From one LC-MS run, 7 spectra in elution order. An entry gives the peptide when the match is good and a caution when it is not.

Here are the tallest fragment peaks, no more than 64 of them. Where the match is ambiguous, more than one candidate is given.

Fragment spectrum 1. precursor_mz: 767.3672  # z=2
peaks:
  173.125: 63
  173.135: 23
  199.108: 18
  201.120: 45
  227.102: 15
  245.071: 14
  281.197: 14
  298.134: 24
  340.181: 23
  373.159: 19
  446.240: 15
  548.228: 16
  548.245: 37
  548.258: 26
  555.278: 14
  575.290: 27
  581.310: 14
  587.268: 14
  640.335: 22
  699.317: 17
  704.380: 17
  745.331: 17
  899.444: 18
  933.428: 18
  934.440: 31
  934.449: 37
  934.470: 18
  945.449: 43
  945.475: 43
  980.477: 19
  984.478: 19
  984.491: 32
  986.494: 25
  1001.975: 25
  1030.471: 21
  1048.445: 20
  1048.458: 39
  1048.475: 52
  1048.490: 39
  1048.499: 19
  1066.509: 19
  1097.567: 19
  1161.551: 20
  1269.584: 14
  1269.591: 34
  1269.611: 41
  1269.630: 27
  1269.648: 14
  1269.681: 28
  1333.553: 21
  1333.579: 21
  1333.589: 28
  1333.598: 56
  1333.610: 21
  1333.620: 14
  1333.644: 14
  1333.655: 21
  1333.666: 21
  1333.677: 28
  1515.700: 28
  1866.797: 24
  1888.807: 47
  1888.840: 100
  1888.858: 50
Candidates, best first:
* TVGDINTERPGM[Oxidation]LD [90%]
Calculated mass: 1532.7141 Da
Error: +3.8 ppm
Intensity explained: 28%
Backbone bonds with an ion: 5 of 13
Precursor neutral mass: 1532.720 Da
Assignments: 173.125 is a2+, 201.120 is b2+, 373.159 is b4+, 548.245 is y5+, 640.335 is y6-CH4SO+, 934.440 is y8+, 984.478 is y9-CH4SO+, 986.494 is b9+, 1030.471 is y9-H2O+, 1048.475 is y9+, 1066.509 is b10-NH3+, 1097.567 is y10-CH4SO+, 1161.551 is y10+, 1269.591 is b12-H2O+, 1269.611 is y12-CH4SO+, 1333.610 is y12+

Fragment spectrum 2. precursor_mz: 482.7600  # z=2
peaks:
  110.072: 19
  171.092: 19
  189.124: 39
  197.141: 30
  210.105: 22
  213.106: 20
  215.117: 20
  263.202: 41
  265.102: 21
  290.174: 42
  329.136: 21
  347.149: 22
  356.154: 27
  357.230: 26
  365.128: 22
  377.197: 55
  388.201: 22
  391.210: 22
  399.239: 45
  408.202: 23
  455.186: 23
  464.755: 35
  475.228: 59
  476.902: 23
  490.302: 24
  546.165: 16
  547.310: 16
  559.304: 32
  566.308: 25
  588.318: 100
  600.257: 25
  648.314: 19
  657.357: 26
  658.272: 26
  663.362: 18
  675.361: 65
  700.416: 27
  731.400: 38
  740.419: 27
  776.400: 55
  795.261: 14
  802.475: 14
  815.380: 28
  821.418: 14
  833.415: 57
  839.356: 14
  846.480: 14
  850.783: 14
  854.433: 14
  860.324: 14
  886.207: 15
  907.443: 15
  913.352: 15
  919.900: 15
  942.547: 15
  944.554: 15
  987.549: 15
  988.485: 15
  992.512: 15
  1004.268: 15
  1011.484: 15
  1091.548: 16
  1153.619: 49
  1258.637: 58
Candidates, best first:
* KQMSISTGL [80%]
Precursor neutral mass: 963.505 Da
Assignments: 189.124 is y2+, 290.174 is y3+, 377.197 is y4+, 388.201 is b3+, 408.202 is b8-H2O++, 475.228 is b4+, 490.302 is y5+, 559.304 is y6-H2O+, 588.318 is b5+, 657.357 is b6-H2O+, 675.361 is b6+, 776.400 is b7+, 815.380 is b8-H2O+, 833.415 is b8+

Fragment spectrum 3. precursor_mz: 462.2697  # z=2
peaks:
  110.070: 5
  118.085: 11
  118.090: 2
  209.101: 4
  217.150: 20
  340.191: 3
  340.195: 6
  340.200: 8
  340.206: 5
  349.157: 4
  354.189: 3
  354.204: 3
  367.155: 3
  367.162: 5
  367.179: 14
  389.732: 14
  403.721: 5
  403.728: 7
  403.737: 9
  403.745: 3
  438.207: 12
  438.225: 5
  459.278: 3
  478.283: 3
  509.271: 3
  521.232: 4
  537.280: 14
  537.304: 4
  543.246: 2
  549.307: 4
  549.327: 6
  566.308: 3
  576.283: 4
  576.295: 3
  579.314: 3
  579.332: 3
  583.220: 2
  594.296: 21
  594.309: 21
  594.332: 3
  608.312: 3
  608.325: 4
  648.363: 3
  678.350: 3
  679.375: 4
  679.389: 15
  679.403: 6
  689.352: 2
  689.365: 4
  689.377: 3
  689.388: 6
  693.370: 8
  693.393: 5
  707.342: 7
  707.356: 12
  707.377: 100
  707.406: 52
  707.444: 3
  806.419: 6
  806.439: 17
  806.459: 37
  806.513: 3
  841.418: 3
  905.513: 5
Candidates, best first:
* TQHAVGIVV [90%]
Calculated mass: 922.5236 Da
Error: +1.3 ppm
Intensity explained: 49%
Backbone bonds with an ion: 6 of 8
Precursor neutral mass: 922.525 Da
Assignments: 110.070 is immonium H, 118.085 is y1+, 209.101 is internal HA, 217.150 is y2+, 349.157 is b3-H2O+, 354.189 is b7++, 367.179 is b3+, 403.728 is b8++, 438.207 is b4+, 537.280 is b5+, 566.308 is a6+, 576.283 is b6-H2O+, 594.296 is b6+, 679.389 is a7+, 689.377 is b7-H2O+, 707.377 is b7+, 806.459 is b8+

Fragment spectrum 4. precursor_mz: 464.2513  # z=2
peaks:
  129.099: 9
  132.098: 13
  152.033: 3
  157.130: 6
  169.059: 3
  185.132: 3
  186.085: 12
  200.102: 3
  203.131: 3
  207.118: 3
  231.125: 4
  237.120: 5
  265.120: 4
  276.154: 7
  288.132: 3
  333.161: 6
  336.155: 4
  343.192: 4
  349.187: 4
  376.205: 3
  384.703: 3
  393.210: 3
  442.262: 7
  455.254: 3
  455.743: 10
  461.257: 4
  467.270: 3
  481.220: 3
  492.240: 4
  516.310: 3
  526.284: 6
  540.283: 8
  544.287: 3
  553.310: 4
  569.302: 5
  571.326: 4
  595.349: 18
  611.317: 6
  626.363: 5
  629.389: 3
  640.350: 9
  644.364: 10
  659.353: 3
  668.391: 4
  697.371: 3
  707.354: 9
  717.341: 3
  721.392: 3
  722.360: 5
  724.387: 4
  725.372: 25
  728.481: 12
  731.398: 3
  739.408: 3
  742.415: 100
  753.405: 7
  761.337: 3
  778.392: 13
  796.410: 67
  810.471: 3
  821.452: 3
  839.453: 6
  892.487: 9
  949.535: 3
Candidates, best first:
* GQFKTYAI [80%]
Precursor neutral mass: 926.488 Da
Assignments: 132.098 is y1+, 169.059 is b2-NH3+, 185.132 is y2-H2O+, 186.085 is b2+, 203.131 is y2+, 231.125 is b4++, 237.120 is internal TY-CO, 265.120 is internal TY, 333.161 is b3+, 336.155 is internal TYA, 393.210 is internal KTY, 455.254 is p-H2O++, 455.743 is p-NH3++, 461.257 is b4+, 540.283 is internal FKTY, 544.287 is b5-H2O+, 595.349 is y5+, 697.371 is a6+, 707.354 is b6-H2O+, 724.387 is y6-H2O+, 725.372 is b6+, 742.415 is y6+, 778.392 is b7-H2O+, 796.410 is b7+

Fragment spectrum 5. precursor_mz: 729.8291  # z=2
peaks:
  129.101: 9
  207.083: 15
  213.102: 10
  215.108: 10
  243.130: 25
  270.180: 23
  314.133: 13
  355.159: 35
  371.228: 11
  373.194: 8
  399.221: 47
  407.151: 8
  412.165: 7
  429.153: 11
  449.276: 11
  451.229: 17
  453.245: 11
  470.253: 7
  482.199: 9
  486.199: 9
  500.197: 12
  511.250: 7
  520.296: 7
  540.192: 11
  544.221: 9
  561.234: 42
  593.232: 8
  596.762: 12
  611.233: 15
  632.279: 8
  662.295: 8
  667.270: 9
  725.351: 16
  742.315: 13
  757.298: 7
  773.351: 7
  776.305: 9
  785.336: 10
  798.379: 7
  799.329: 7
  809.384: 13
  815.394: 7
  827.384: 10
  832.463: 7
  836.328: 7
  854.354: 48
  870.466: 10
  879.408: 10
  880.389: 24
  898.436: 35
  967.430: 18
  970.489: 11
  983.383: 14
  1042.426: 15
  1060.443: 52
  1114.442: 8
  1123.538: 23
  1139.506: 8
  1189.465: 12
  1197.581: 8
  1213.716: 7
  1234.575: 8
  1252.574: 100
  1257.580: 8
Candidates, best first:
* GVIEPDTDAPQEMG [90%]
Calculated mass: 1457.6344 Da
Error: +6.3 ppm
Intensity explained: 53%
Backbone bonds with an ion: 6 of 13
Precursor neutral mass: 1457.644 Da
Assignments: 129.101 is a2+, 207.083 is y2+, 270.180 is b3+, 314.133 is internal PDT, 355.159 is internal PQE, 371.228 is a4+, 399.221 is b4+, 486.199 is internal PQEM, 500.197 is internal PDTDA, 544.221 is y5-NH3+, 561.234 is y5+, 632.279 is y6+, 809.384 is b8-H2O+, 827.384 is b8+, 880.389 is b9-H2O+, 898.436 is b9+, 1042.426 is y10-H2O+, 1060.443 is y10+, 1123.538 is b11+, 1189.465 is y11+, 1234.575 is b12-H2O+, 1252.574 is b12+

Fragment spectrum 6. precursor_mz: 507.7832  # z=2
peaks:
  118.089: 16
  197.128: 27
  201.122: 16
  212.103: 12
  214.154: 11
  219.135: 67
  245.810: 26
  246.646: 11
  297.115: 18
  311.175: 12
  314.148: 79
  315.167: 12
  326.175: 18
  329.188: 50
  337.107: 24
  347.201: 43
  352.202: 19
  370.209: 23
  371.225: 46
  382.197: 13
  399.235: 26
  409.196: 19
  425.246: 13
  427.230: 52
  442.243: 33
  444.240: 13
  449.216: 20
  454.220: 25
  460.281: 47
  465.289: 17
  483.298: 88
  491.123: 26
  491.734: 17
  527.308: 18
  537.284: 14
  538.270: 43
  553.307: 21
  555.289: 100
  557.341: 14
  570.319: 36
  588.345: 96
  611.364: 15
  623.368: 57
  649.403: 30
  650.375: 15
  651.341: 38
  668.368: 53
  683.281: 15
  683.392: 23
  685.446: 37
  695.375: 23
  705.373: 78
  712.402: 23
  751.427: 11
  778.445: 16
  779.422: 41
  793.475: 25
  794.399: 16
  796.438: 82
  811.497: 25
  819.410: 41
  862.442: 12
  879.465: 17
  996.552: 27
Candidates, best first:
* GQQIQIQTV [95%]
Calculated mass: 1013.5506 Da
Error: +1.3 ppm
Intensity explained: 56%
Backbone bonds with an ion: 6 of 8
Precursor neutral mass: 1013.552 Da
Assignments: 118.089 is y1+, 201.122 is y2-H2O+, 219.135 is y2+, 297.115 is b3-NH3+, 314.148 is b3+, 329.188 is y3-H2O+, 347.201 is y3+, 370.209 is internal QQI, 399.235 is a4+, 427.230 is b4+, 460.281 is y4+, 483.298 is internal QIQI, 537.284 is b5-H2O+, 538.270 is b5-NH3+, 555.289 is b5+, 570.319 is y5-H2O+, 588.345 is y5+, 650.375 is b6-H2O+, 651.341 is b6-NH3+, 668.368 is b6+, 683.392 is y6-H2O+, 778.445 is b7-H2O+, 779.422 is b7-NH3+, 796.438 is b7+, 811.497 is y7-H2O+, 879.465 is b8-H2O+

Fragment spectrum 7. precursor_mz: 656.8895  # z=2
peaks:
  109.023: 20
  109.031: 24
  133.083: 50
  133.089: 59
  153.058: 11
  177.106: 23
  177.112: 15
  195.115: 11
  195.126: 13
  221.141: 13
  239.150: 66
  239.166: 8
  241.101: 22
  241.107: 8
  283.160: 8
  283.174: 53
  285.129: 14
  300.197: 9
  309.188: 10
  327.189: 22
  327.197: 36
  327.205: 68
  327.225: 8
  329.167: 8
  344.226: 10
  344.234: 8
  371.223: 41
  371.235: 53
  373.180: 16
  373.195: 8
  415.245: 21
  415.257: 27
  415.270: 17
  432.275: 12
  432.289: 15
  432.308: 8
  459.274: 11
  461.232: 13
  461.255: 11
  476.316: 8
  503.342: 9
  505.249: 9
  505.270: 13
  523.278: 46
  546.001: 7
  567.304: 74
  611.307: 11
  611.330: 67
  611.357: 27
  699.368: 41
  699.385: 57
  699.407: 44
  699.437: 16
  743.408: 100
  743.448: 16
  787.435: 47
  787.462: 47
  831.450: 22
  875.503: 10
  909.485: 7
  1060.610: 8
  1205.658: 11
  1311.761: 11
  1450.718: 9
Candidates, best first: no peptide assigned
Precursor neutral mass: 1311.764 Da

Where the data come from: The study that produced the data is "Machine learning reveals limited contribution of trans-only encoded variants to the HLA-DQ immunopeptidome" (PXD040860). Sample organism: Homo sapiens. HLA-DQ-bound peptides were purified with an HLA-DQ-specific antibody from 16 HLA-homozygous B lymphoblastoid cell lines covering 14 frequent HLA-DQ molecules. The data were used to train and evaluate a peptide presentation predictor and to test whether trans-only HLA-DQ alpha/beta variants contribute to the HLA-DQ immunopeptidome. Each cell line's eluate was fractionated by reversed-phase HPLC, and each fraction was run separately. The sample: run type: fraction series; strain: IHW09093; material: HLA-homozygous B lymphoblastoid cells; medium: RPMI with 15% fetal bovine serum and sodium pyruvate; extract: HLA-DQ-bound peptides (SPVL3 antibody affinity eluate); fraction: RP-HPLC fraction 19. Take into account that no protease digestion was applied to these peptides. The peptides were measured on TripleTOF 5600.